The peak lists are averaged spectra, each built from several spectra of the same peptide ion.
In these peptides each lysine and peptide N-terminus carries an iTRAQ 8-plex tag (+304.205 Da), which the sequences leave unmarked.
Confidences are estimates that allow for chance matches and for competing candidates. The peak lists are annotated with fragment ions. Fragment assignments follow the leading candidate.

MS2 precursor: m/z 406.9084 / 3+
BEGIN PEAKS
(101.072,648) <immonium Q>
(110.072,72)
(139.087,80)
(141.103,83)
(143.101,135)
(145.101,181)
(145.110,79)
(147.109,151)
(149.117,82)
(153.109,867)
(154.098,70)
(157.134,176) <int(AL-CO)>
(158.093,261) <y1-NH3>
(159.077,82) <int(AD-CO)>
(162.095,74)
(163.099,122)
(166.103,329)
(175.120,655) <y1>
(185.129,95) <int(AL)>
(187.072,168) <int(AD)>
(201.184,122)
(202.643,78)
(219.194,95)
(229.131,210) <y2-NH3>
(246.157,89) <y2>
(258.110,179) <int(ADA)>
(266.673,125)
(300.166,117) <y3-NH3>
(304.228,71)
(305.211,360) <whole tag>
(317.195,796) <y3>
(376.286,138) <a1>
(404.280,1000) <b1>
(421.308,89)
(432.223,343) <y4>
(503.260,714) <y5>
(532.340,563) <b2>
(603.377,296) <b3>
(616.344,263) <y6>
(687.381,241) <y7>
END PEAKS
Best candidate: VQALADAAR
Confidence: high, 99%
Mods: only the fixed ones; Elemental formula: C45[13C]7H91N16[15N]O16; Theoretical neutral mass: 1217.7035 Da; Matched intensity: 72%; Bond coverage: 8 of 8; Protein: Large ribosomal subunit protein uL18 (rplR, P0C018); Residues: 103-111

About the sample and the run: The sample originates from Escherichia coli. The technique used to fragment the peptides was HCD.